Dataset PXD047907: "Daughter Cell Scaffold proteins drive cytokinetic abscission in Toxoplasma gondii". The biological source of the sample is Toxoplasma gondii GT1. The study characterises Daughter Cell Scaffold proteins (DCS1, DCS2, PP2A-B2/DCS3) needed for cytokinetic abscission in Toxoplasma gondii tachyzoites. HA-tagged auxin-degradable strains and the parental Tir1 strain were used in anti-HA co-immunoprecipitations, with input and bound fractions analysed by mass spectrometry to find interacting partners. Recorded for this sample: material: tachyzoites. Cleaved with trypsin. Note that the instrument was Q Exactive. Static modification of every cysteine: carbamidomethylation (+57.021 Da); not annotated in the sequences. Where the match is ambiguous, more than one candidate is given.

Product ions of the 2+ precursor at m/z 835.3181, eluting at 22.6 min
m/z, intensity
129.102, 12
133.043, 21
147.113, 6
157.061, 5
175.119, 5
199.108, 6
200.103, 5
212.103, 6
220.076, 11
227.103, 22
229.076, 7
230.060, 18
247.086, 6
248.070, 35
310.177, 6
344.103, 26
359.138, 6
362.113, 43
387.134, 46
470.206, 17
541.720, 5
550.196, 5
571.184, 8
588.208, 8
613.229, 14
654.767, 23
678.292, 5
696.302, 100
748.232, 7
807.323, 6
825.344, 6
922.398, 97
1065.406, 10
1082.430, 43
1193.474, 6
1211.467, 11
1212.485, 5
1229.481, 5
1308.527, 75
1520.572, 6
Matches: {"CSNPECPEPECYK": "99%"}
Formula: C67H100N18O26S3
Calculated mass: 1668.6218 Da
Backbone bonds with an ion: 10 of 12
Residues whose order the peaks leave open: C1-S2, P9-E10
Fragment matches: 129.102 y1-H2O; 133.043 a1; 147.113 y1; 199.108 int(PE-CO); 212.103 int(NP); 220.076 a2; 227.103 int(PE); 230.060 b2-H2O; 248.070 b2; 310.177 y2; 344.103 b3-H2O; 362.113 b3; 387.134 int(PEC); 470.206 y3; 541.720 y8 2+; 550.196 int(PECY); 571.184 b5-NH3; 588.208 b5; 613.229 int(PECPE); 654.767 y10 2+; 678.292 y5-H2O; 696.302 y5; 748.232 b6; 825.344 y6; 922.398 y7; 1065.406 y8-NH3; 1082.430 y8; 1211.467 y9; 1308.527 y10